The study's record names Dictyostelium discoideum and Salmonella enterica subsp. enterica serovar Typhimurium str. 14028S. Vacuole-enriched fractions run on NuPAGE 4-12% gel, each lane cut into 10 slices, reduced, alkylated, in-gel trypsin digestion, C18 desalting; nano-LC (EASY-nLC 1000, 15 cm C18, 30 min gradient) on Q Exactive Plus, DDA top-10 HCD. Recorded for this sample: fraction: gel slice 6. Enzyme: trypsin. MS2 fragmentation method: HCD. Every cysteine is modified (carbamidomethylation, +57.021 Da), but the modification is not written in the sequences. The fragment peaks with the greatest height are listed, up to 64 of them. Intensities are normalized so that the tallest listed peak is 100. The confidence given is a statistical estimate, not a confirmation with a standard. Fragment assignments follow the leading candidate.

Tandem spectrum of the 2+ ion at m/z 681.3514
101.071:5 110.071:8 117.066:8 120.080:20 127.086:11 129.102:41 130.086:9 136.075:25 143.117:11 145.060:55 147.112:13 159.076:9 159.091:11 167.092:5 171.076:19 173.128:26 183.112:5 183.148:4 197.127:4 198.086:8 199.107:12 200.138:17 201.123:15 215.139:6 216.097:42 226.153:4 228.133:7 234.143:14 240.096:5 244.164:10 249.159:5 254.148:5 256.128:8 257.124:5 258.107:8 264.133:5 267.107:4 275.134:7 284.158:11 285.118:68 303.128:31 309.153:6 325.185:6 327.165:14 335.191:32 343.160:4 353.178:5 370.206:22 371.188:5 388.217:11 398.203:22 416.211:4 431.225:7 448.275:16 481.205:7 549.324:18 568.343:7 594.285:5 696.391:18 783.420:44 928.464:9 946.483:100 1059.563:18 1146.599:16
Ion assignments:
ion	m/z
y1	147.112
y2	234.143
y3	335.191
y4	448.275
y5	549.324
y6	696.391
y7	783.420
y8	946.483
y9	1059.563
y10	1146.599
b2	145.060
b3	216.097
b4	303.128
b5	416.211
y1-H2O	129.102
y1-NH3	130.086
y8-H2O	928.464
b3-H2O	198.086
b4-H2O	285.118
b5-H2O	398.203
a2	117.066
a4	275.134
a5	388.217
AS internal	159.076
SI-CO internal	173.128
SI-H2O internal	183.112
TL-H2O internal	197.127
SI internal	201.123
TL internal	215.139
F immonium	120.080
Y immonium	136.075
Candidates:
* SGASIYSFTLTSK, 99%
Chemical formula: C61H96N14O21
Error: +0.6 ppm
Intensity explained: 73%
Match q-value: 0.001
Protein: Uncharacterized protein (DDB_G0284691, Q54P96)
Species: Dictyostelium discoideum
Neutral mass: 1360.688 Da
Order not shown by the fragments: S1-G2